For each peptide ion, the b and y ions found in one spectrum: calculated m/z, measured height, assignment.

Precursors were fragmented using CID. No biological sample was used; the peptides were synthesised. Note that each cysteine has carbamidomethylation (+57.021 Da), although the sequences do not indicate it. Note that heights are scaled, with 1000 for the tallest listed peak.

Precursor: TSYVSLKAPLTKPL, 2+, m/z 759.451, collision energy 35
1289.7463 (1000) b12 | 850.4669 (527) b8 |
1161.6514 (381) b11 | 668.4341 (343) y6 |
1067.6823 (322) y10 | 739.4713 (288) y7 |
867.5662 (273) y8 | 1060.6038 (247) b10 |
229.1547 (243) y2 | 693.9032 (184) b13^2+ |
980.6503 (113) y9 | 665.4106 (105) y12^2+ |
651.3348 (100) b6 | 645.3768 (95) b12^2+ |
534.3448 (94) y10^2+ | 352.1503 (82) b3 |
583.8790 (79) y11^2+ | 357.2496 (75) y3 |
779.4298 (68) b7 | 451.2187 (56) b4 |
1166.7507 (54) y11 | 458.2973 (53) y4 |
538.2507 (32) b5 | 708.9267 (22) y13^2+ |
947.5197 (20) b9 | 571.3813 (13) y5 |
581.3293 (10) b11^2+ | 434.2867 (7) y8^2+ |
474.2635 (7) b9^2+ | 1329.8141 (6) y12 |
370.2393 (5) y7^2+ | 390.2185 (2) b7^2+

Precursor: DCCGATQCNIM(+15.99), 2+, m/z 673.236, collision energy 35
782.3171 (1000) y6 | 564.1541 (790) b5 |
553.2109 (750) y4 | 1180.4180 (467) b10 |
793.2604 (464) b7 | 665.2018 (373) b6 |
681.2695 (182) y5 | 953.2910 (167) b8 |
1067.3340 (155) b9 | 910.3757 (95) y8 |
393.1802 (82) y3 | 853.3542 (66) y7 |
279.1373 (62) y2 | 436.0955 (47) b3 |
493.1170 (26) b4 | 1070.4064 (12) y9

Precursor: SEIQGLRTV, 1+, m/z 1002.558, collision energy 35
786.4832 (1000) y7 | 784.4312 (262) b7 |
885.4789 (91) b8 | 545.3406 (40) y5 |
628.3301 (36) b6 | 515.2460 (34) b5 |
673.3992 (21) y6 | 375.2350 (16) y3 |
330.1660 (14) b3 | 488.3191 (12) y4 |
458.2245 (12) b4 | 915.5258 (9) y8

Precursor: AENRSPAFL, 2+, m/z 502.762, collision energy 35
437.2143 (1000) b8^2+ | 726.3529 (472) b7 |
279.1703 (274) y2 | 279.6352 (274) b5^2+ |
873.4213 (195) b8 | 558.2631 (120) b5 |
447.2602 (111) y4 | 804.4363 (90) y7 |
471.2310 (88) b4 | 534.2922 (37) y5 |
201.0870 (34) b2 | 363.6801 (15) b7^2+ |
690.3933 (14) y6 | 655.3158 (14) b6 |
402.7218 (12) y7^2+ | 467.2431 (11) y8^2+ |
350.2074 (10) y3 | 315.1299 (6) b3 |
345.7003 (3) y6^2+ | 328.1616 (3) b6^2+ |
236.1192 (1) b4^2+ | 933.4789 (1) y8

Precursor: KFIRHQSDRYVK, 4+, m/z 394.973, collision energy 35
483.5967 (1000) y11^3+ | 434.5739 (212) y10^3+ |
283.1765 (55) y4^2+ | 384.2060 (25) y6^2+ |
389.2547 (20) b3 | 506.7698 (18) b8^2+ |
448.2352 (18) y7^2+ | 516.7647 (15) y8^2+ |
594.8152 (12) y9^2+ | 147.1128 (11) y1 |
341.7110 (10) b5^2+ | 227.4624 (4) y5^3+ |
344.8456 (4) y8^3+ | 767.4046 (4) y6 |
340.6899 (4) y5^2+ | 409.2445 (3) y3 |
666.3520 (2) b10^2+ | 545.3558 (2) b4 |
273.1815 (2) b4^2+ | 565.3456 (2) y4 |
246.1812 (2) y2 | 299.1592 (2) y7^3+ |
405.7403 (1) b6^2+ | 228.1431 (1) b5^3+ |
680.3726 (1) y5 | 276.1707 (1) b2 |
256.4731 (1) y6^3+ | 895.4632 (1) y7 |
270.8293 (1) b6^3+ | 338.1823 (1) b8^3+ |
189.1201 (1) y4^3+ | 682.4147 (1) b5 |
205.1259 (1) y3^2+ | 390.2160 (1) b9^3+ |
897.5054 (1) b7

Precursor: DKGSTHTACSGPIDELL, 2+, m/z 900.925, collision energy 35
835.3779 (1000) b16^2+ | 843.4118 (492) y16^2+ |
843.4458 (492) y8 | 778.8359 (449) b15^2+ |
714.3146 (284) b14^2+ | 656.8011 (164) b13^2+ |
656.8137 (164) y12^2+ | 1312.5950 (164) b13 |
1312.6201 (164) y12 | 798.3741 (140) b8 |
779.3643 (138) y15^2+ | 699.3923 (135) y6 |
727.3369 (120) b7 | 958.4047 (117) b9 |
1003.4765 (105) y9 | 1102.4583 (97) b11 |
756.4138 (95) y7 | 1045.4368 (89) b10 |
1074.5135 (76) y10 | 750.8536 (71) y14^2+ |
1427.6219 (70) b14 | 626.2892 (67) b6 |
1175.5613 (52) y11 | 1557.7213 (40) y15 |
707.3376 (34) y13^2+ | 489.2303 (31) b5 |
489.2555 (31) y4 | 600.2591 (29) b12^2+ |
1556.6646 (24) b15 | 602.3396 (20) y5 |
1413.6678 (18) y13 | 1199.5110 (18) b12 |
1500.6998 (18) y14 | 388.1827 (14) b4 |
523.2220 (11) b10^2+ | 374.2286 (10) y3 |
301.1506 (6) b3 | 1669.7487 (2) b16

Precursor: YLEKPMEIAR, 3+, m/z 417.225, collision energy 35
487.2604 (1000) y8^2+ | 488.2827 (773) y4 |
543.8024 (355) y9^2+ | 277.1547 (227) b2 |
716.3760 (217) y6 | 359.2401 (122) y3 |
422.7391 (53) y7^2+ | 246.1561 (40) y2 |
446.2177 (32) b7^2+ | 381.6964 (15) b6^2+ |
406.1973 (14) b3 | 175.1190 (14) y1 |
502.7597 (12) b8^2+ | 891.4280 (12) b7 |
619.3232 (9) y5 | 180.1237 (7) y3^2+ |
762.3855 (6) b6 | 538.2783 (4) b9^2+ |
844.4709 (2) y7 | 244.6450 (2) y4^2+ |
316.1761 (2) b5^2+ | 310.1653 (2) y5^2+ |
631.3450 (1) b5